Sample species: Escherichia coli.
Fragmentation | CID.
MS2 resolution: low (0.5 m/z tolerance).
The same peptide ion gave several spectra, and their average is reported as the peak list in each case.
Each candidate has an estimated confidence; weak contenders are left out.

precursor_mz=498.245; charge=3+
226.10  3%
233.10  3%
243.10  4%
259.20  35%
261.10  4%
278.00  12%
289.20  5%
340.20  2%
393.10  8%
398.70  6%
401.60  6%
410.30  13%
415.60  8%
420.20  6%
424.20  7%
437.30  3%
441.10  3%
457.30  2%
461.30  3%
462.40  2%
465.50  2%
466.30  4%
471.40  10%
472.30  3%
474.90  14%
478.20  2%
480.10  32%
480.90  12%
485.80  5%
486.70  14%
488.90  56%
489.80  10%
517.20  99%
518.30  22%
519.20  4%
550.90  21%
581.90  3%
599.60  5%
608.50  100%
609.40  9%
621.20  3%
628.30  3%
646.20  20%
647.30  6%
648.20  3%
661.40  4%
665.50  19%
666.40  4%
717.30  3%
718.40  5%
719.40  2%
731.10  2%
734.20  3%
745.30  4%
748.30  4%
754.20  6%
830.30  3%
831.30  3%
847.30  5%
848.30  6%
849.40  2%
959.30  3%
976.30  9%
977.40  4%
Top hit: YNDINKVEPMNR
Confidence: near certain, 99%
Modifications: none; Elemental formula: C63H101N19O21S; Monoisotopic mass: 1491.7140 Da; Matched intensity: 69%; Bond coverage: 9 of 11; Source protein: Phosphoadenosine 5'-phosphosulfate reductase (cysH, P17854); Taxon: Escherichia coli
Fragment ions:
y2: 289.20
y3: 420.20
y4: 517.20
y4²⁺: 259.20
y5: 646.20
y6: 745.30
y7²⁺: 437.30
y9²⁺: 550.90
y10²⁺: 608.50
y11²⁺: 665.50
b2: 278.00
b3: 393.10
b6: 748.30
b7: 847.30
b7²⁺: 424.20
b8: 976.30
b8²⁺: 488.90
b8-NH3²⁺ or b8-H2O²⁺: 480.10
y4 13C: 518.30
y5 13C: 647.30
b8 13C: 977.40